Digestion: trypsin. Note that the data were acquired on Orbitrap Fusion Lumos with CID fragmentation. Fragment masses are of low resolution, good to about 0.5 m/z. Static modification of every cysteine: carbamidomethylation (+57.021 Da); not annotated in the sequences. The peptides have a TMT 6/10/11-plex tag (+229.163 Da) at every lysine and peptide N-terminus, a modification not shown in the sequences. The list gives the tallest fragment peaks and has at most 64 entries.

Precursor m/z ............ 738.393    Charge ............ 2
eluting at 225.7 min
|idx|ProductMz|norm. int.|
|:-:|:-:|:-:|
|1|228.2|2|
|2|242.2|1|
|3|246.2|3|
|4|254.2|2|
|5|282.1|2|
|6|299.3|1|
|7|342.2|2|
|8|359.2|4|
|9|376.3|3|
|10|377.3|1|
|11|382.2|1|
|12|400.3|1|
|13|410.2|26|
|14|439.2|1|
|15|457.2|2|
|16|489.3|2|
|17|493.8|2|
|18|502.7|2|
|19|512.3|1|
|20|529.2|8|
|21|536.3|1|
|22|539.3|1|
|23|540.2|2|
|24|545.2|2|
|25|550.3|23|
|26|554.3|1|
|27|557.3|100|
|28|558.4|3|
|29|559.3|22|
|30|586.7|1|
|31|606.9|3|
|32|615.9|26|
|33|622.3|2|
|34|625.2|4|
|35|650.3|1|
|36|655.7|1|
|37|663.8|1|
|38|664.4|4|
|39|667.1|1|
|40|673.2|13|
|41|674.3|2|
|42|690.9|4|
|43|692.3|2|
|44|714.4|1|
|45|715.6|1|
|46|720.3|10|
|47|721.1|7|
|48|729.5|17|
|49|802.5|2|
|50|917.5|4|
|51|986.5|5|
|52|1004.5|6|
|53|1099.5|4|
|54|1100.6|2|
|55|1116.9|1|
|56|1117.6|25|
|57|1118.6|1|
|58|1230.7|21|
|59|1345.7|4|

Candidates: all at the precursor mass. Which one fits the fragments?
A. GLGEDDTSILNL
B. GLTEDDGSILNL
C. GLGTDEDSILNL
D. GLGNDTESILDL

Answer: C, GLGTDEDSILNL. Compare the matched b and y ions: 10 for A, 9 for B, 12 for C and 3 for D.

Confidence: 99%
Fragment assignments:
246.2 → y2
359.2 → y3
559.3 → y5
457.2 → b3
802.5 → b6
917.5 → b7
1004.5 → b8
1117.6 → b9
1230.7 → b10
986.5 → b8-H2O
1099.5 → b9-H2O
729.5 → precursor-H2O++
1118.6 → b9 iso1